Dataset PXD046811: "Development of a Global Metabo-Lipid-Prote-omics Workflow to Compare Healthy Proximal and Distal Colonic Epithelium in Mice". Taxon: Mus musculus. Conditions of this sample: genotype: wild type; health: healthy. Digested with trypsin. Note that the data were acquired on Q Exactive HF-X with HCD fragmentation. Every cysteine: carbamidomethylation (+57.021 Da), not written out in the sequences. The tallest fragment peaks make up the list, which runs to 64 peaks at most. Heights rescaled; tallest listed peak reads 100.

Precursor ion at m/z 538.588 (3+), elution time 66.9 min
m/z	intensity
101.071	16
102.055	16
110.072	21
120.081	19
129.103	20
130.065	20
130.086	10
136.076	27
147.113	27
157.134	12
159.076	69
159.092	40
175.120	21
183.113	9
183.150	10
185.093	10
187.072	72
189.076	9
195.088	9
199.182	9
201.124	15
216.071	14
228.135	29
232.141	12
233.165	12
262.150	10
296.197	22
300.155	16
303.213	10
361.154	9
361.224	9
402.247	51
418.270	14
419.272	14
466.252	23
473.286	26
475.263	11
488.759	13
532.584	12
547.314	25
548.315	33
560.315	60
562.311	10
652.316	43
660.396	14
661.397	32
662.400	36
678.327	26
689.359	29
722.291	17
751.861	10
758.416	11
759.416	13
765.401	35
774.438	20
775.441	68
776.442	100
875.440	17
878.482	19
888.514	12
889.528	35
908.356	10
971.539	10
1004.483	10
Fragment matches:
ion	m/z
a1	101.07
imm E	102.06
imm H	110.07
imm W	159.09
y1	175.12
int. GLG	228.14
y2	232.14
b6-H2O++	361.15
y4	402.25
y5	473.29
p-H2O+++	532.58
y6	560.32
y7	689.36
b6-NH3	722.29
y8	875.44
y9	1004.48
ID: QTWGHEWESAGLGR
ID confidence: 0.99
Molecular formula: C71H100N22O22
Intensity explained: 26%
Bonds covered: 8 of 13
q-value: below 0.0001
Measured neutral mass: 1612.742 Da